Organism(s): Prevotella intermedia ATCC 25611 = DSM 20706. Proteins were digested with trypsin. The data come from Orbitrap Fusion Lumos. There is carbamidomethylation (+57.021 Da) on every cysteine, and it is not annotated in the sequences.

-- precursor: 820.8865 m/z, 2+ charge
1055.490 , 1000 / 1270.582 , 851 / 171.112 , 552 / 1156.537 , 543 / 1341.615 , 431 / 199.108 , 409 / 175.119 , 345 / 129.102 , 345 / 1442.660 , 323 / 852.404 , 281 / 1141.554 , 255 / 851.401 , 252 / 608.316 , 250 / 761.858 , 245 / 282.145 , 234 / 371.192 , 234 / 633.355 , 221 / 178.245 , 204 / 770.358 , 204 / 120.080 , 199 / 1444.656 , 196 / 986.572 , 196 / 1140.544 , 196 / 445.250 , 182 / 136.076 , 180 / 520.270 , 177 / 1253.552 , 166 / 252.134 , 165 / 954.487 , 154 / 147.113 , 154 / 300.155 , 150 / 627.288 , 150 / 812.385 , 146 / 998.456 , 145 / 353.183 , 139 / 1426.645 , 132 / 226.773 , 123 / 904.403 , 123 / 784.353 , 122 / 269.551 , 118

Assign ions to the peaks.
175.119 y1 +R, 445.250 y4 +AAQ, 608.316 y5 +Y, 851.401 y7 +NE, 998.456 y8 +F, 1055.490 y9 +G, 1156.537 y10 +T, 1270.582 y11 +N, 1341.615 y12 +A, 1442.660 y13 +T, 770.358 y14^2+ +P, 199.108 b2 +TP, 300.155 b3 +T, 371.192 b4 +A, 1253.552 y11-17, 627.288 y11-17^2+, 761.858 y14-17^2+, 282.145 b3-18, 353.183 b4-18, 171.112 a2, 120.080 F immonium, 136.076 Y immonium

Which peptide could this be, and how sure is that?
* TPTANTGFNEYAAQR [99%]